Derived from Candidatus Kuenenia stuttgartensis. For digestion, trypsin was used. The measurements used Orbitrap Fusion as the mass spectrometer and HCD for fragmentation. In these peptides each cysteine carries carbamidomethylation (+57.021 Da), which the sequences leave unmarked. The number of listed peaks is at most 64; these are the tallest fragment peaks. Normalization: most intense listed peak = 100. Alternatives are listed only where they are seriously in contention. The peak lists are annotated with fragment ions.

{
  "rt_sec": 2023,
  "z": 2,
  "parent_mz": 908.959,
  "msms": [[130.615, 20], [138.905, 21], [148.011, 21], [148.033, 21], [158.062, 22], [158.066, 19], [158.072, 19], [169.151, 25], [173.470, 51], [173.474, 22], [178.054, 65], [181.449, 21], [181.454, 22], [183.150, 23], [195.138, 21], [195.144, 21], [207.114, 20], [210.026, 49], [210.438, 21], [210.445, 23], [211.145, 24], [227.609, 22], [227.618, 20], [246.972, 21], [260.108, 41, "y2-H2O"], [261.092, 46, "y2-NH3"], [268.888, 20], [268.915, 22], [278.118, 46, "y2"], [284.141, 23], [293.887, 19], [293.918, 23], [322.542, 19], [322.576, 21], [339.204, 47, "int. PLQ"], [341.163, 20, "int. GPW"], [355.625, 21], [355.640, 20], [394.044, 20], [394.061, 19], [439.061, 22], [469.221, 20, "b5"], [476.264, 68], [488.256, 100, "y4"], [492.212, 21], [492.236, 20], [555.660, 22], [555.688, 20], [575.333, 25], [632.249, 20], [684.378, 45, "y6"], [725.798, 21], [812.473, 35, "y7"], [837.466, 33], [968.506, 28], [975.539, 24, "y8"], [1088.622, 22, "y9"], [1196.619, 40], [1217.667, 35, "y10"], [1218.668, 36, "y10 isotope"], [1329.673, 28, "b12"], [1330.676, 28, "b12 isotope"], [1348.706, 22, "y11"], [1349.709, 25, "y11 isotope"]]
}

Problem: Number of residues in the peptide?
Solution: 16 residues in total.

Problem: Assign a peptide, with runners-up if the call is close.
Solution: GAGPWMELYKPVPLQM - 0.99